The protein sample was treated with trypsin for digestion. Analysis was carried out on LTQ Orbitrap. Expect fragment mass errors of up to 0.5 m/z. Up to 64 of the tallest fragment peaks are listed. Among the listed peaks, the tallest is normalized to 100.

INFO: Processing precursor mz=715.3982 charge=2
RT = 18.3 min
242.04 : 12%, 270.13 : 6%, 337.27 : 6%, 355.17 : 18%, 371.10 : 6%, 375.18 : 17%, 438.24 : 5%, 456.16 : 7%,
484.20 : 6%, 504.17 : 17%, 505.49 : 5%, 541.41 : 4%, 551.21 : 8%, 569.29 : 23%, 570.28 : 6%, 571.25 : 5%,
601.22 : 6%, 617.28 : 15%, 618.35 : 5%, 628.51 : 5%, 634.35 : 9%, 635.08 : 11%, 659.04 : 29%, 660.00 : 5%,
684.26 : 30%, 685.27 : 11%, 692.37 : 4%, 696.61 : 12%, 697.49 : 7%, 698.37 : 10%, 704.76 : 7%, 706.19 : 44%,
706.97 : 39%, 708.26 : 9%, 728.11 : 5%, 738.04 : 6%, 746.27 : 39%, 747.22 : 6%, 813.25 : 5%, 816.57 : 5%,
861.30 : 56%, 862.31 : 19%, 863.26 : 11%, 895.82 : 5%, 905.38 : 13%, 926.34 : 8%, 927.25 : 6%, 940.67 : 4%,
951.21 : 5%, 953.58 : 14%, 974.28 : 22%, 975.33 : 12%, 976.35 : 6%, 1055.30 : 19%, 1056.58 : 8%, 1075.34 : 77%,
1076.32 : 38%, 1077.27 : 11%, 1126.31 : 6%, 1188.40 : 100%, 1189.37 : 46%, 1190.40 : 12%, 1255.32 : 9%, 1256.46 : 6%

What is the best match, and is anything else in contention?
#1 IKITLDELEAER: very strong

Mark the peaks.
1188.40 -> y10, 1075.34 -> y9, 861.30 -> y7, 1189.37 -> y10 isotope, 706.19 -> p-H2O 2+, 746.27 -> y6, 1076.32 -> y9 isotope, 684.26 -> b6, 659.04 -> y11 2+, 569.29 -> b5, 974.28 -> y8, 862.31 -> y7 isotope, 1055.30 -> b9, 355.17 -> b3, 375.18 -> y3, 504.17 -> y4, 617.28 -> y5, 242.04 -> b2, 975.33 -> y8 isotope, 685.27 -> b6 isotope, 551.21 -> b5-H2O, 926.34 -> b8, 456.16 -> b4, 747.22 -> y6 isotope, 927.25 -> b8 isotope, 570.28 -> b5 isotope, 337.27 -> b3-H2O, 813.25 -> b7, 618.35 -> y5 isotope, 438.24 -> b4-H2O, 728.11 -> y6-H2O, 541.41 -> a5